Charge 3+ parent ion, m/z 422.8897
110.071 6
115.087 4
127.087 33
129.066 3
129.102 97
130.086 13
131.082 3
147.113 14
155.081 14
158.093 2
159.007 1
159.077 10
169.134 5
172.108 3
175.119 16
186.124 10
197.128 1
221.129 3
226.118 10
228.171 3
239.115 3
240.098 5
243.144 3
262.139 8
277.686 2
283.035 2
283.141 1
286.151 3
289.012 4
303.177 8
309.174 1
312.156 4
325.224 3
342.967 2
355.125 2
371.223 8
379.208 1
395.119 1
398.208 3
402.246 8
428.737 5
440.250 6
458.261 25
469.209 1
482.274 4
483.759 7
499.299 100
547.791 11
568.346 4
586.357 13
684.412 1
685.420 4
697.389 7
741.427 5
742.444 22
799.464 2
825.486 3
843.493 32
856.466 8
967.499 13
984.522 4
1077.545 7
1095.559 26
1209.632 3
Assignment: GPQQDGGKPVQR
Confidence: very high, 99%
Other possibilities: nothing close
Error: -0.3 ppm | Matched intensity: 48% | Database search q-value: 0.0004 | Precursor neutral mass: 1265.647 Da | Order not fixed by the main ion series: G7-K8
Identified fragments: 127.087 is a2; 155.081 is b2; 158.093 is y1-NH3; 169.134 is int PV-CO; 175.119 is y1; 186.124 is int GK; 197.128 is int PV; 226.118 is int PQ; 243.144 is int GGK; 283.141 is b3; 286.151 is y2-NH3; 303.177 is y2; 325.224 is int KPV; 371.223 is y7(2+); 402.246 is y3; 428.737 is y8(2+); 482.274 is y4-NH3; 483.759 is y9-H2O(2+); 499.299 is y4; 547.791 is y10-H2O(2+); 684.412 is y6; 856.466 is y8; 967.499 is y9-NH3; 984.522 is y9; 1095.559 is y10-NH3; 1209.632 is y11

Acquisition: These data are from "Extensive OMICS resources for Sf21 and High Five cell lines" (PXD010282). Species in the dataset: Spodoptera frugiperda and Trichoplusia ni. Protease for the digest: trypsin. Fragment peaks have been charge-reduced to 1+ wherever their charge could be determined.